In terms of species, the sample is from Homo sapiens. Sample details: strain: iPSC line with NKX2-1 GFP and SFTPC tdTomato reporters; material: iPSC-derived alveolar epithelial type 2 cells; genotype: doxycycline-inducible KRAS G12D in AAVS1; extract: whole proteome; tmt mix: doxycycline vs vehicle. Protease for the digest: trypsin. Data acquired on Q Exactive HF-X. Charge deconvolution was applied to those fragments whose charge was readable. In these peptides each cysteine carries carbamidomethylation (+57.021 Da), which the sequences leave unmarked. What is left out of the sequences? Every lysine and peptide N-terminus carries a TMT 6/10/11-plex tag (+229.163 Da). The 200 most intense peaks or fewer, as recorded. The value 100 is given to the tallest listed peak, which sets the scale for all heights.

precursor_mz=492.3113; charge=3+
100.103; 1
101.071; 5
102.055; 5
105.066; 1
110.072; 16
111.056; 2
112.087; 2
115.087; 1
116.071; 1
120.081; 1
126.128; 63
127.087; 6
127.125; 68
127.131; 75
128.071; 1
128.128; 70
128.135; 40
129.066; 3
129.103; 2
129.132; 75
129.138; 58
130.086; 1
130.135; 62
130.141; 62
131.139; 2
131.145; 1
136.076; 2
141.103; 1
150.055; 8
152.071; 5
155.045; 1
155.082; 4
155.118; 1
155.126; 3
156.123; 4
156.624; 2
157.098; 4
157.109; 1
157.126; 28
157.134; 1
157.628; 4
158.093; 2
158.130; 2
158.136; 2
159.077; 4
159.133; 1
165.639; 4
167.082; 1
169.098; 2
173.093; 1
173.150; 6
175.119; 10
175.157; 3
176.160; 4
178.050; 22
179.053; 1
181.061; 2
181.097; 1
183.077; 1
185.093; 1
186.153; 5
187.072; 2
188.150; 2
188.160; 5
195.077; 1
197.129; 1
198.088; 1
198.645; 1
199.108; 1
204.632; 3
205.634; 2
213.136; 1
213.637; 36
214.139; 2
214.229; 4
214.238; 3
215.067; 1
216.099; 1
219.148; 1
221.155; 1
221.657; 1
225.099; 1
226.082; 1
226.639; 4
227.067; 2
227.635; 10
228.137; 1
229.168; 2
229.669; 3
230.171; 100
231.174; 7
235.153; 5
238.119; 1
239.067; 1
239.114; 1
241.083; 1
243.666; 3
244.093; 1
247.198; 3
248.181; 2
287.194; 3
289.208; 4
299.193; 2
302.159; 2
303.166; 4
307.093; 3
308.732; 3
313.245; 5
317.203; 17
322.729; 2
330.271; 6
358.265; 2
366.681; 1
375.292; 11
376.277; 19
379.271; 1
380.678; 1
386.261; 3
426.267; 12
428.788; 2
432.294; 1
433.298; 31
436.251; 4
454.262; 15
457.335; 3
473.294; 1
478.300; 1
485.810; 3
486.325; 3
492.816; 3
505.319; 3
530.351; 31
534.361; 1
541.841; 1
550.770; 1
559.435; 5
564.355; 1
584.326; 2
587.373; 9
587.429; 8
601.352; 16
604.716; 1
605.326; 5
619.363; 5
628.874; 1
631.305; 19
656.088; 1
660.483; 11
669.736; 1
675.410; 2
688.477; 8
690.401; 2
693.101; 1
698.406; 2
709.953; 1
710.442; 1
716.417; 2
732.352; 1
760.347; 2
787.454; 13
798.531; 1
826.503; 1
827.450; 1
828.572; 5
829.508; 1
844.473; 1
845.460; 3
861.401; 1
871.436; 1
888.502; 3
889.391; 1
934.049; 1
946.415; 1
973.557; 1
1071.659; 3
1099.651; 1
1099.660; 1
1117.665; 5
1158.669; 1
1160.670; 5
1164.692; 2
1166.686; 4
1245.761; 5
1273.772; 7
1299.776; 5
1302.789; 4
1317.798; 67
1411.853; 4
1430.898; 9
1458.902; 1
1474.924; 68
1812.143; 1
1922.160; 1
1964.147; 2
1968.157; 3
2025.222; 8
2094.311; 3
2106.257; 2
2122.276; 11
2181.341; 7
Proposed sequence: KTPANEK
ID confidence: 0.90
Competing matches: n/a
Chemical formula: C57[13C]12H118N13[15N]3O18
Monoisotopic mass: 1473.9124 Da
Mass error: -0.2 ppm
Intensity explained: 55%
Backbone bonds with an ion: 6 of 6
Protein match: Ribosomal L1 domain-containing protein 1 (RSL1D1, O76021)
Protein's organism: Homo sapiens
Annotation: E immonium 102.06 | tag reporter 126.13 | tag reporter 127.13 | tag reporter 127.13 | tag reporter 128.13 | tag reporter 128.14 | tag reporter 129.13 | tag reporter 129.14 | tag reporter 130.14 | tag reporter 130.14 | tag reporter 131.14 | tag reporter 131.15 | intact tag 230.17 | intact tag isotope 231.17 | y1-H2O 358.27 | y1 376.28 | b4(2+) 428.79 | b5(2+) 485.81 | y2 505.32 | a1 559.44 | b1 587.43 | y3-H2O 601.35 | y3 619.36 | a2 660.48 | b2 688.48 | y4 690.40 | y5 787.45 | y6 888.50 | a6 1071.66 | b6 1099.65 | prec 1474.92